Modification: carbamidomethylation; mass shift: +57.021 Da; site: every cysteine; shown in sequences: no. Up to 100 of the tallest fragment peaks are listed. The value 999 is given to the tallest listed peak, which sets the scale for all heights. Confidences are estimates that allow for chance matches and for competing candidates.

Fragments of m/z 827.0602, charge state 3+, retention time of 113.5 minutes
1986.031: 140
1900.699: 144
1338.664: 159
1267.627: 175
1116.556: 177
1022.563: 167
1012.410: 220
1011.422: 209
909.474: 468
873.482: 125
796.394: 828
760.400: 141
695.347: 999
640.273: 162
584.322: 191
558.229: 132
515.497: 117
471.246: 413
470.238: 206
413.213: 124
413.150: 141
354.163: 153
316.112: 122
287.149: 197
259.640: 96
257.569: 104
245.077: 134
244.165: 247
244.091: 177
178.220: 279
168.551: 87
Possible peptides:
  QWDQVEQDLADELITPQGHEK (good)
PTMs: none; Intensity explained: 67%; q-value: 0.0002; Taxon: Homo sapiens; Stretches of unproven order: Q1-Q4, V5-E12, P16-Q17, H19-K21
Marked peaks: 244.091 = int(DQ); 245.077 = int(DE); 287.149 = a2; 316.112 = int(ADE); 413.150 = b3-NH3; 413.213 = y3; 470.238 = y4; 471.246 = int(DELI); 558.229 = b4; 640.273 = b5-NH3; 695.347 = y6; 796.394 = y7; 909.474 = y8; 1011.422 = b8-H2O; 1012.410 = b8-NH3; 1022.563 = y9

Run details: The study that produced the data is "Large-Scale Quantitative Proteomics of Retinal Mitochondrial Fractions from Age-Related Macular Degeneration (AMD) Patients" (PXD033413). The sample under study is from Homo sapiens. Proteins were proteolysed with trypsin. MS used: Orbitrap Fusion Lumos.